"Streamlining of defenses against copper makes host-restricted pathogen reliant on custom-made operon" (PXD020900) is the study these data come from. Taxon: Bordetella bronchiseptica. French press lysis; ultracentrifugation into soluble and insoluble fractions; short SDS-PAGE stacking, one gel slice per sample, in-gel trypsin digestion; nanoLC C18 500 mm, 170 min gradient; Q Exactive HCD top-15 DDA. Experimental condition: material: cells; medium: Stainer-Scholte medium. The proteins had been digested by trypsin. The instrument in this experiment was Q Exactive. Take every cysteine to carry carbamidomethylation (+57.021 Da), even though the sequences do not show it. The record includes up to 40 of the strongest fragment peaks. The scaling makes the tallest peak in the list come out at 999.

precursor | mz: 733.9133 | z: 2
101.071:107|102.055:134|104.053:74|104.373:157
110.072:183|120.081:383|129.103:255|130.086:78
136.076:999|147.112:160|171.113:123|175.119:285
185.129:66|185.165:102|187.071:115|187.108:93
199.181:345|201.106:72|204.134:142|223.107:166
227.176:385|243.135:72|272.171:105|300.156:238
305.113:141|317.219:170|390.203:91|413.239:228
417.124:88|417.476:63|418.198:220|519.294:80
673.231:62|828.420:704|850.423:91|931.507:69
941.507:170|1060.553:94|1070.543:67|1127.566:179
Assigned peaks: 102.055 = imm E; 175.119 = y1; 199.181 = a2; 227.176 = b2; 300.156 = int LGE; 413.239 = int LLGE; 519.294 = y5; 828.420 = y8; 941.507 = y9; 1070.543 = y10; 1127.566 = y11
Best candidate: LLLGELPPDSGTVR
Match confidence: 99%
Formula: C65H111N17O21 | Theoretical neutral mass: 1465.8140 Da | Intensity explained: 38% | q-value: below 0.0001 | Source protein: ATP-binding protein Uup (uup, A0ABR4RAA0) | Protein positions: 331-344 | Observed mass: 1465.812 Da | Order not fixed by the main ion series: P7-D9, S10-V13